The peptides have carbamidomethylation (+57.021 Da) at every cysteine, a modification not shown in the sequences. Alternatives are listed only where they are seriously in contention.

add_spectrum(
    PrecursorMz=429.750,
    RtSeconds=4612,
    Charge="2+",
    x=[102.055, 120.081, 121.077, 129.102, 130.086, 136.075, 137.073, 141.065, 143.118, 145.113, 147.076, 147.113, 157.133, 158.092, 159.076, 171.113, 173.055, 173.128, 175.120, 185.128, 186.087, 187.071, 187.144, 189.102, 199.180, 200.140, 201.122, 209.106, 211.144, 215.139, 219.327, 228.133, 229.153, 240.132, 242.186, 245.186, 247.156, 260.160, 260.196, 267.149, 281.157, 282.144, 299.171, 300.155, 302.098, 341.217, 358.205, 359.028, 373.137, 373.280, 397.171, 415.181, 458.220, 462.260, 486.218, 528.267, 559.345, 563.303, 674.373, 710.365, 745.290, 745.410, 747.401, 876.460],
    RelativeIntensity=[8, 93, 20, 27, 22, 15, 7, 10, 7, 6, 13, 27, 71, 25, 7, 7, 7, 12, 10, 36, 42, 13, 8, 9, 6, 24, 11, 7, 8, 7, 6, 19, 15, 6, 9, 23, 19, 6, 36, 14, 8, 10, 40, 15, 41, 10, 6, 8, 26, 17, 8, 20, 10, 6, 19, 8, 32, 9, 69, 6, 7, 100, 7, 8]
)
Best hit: IADGEILK
Confidence: near certain
Alternative assignments: none close
Chemical formula: C38H67N9O13 | Backbone bonds with an ion: 6 of 7 | Observed mass: 857.485 Da | Order not fixed by the main ion series: G4-E5
Fragment ions: 147.113 [y1]; 260.196 [y2]; 373.280 [y3]; 559.345 [y5]; 674.373 [y6]; 745.410 [y7]; 185.128 [b2]; 300.155 [b3]; 486.218 [b5]; 129.102 [y1-H2O]; 130.086 [y1-NH3]; 242.186 [y2-H2O]; 282.144 [b3-H2O]; 157.133 [a2]; 302.098 [internal DGE]; 373.137 [internal ADGE]; 415.181 [internal DGEI]; 102.055 [imm. E]

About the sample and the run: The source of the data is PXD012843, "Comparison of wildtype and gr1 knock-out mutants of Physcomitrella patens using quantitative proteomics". Organism: Physcomitrium patens. 15N metabolic labelling of protonema, mill homogenisation, SDS extraction, FASP tryptic digestion; nanoLC C18 50 cm gradient on Q Exactive Plus, positive mode, top-12 HCD data-dependent acquisition. Digest: trypsin. Fragmentation | HCD.